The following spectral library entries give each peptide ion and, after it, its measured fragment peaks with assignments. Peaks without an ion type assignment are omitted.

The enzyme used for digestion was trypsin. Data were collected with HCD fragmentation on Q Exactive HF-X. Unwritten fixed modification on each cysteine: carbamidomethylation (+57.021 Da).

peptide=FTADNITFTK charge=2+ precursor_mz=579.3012
• 120.08,100 <imm F>
• 129.10,15 <y1-H2O>
• 130.09,13 <y1-NH3>
• 147.11,11 <y1>
• 221.13,54 <a2>
• 231.12,18 <b2-H2O>
• 248.16,8 <y2>
• 249.13,22 <b2>
• 301.12,4 <int ADN>
• 302.15,4 <b3-H2O>
• 395.23,10 <y3>
• 496.28,15 <y4>
• 723.41,9 <y6>
• 838.44,15 <y7>
• 909.48,44 <y8>
• 1010.53,14 <y9>
Estimated probability: 99%

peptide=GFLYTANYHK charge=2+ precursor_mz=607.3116
• 110.07,37 <imm H>
• 120.08,55 <imm F>
• 129.10,44 <y1-H2O>
• 130.09,18 <y1-NH3>
• 136.08,79 <imm Y>
• 147.11,35 <y1>
• 173.09,5 <int TA>
• 177.10,100 <a2>
• 205.10,93 <b2>
• 249.16,62 <int LY-CO>
• 261.16,5 <int FL>
• 265.12,5 <int YT>
• 266.16,17 <y2-H2O>
• 277.16,14 <int LY>
• 284.18,38 <y2>
• 318.19,48 <b3>
• 447.24,12 <y3>
• 448.72,14 <y7(2+)>
• 496.26,8 <y8-H2O(2+)>
• 505.27,12 <y8(2+)>
• 561.28,13 <y4>
• 632.32,32 <y5>
• 715.36,10 <y6-H2O>
• 716.35,5 <y6-NH3>
• 733.37,87 <y6>
• 878.42,14 <y7-H2O>
• 879.41,9 <y7-NH3>
• 896.44,89 <y7>
• 1009.52,29 <y8>
Estimated probability: 99%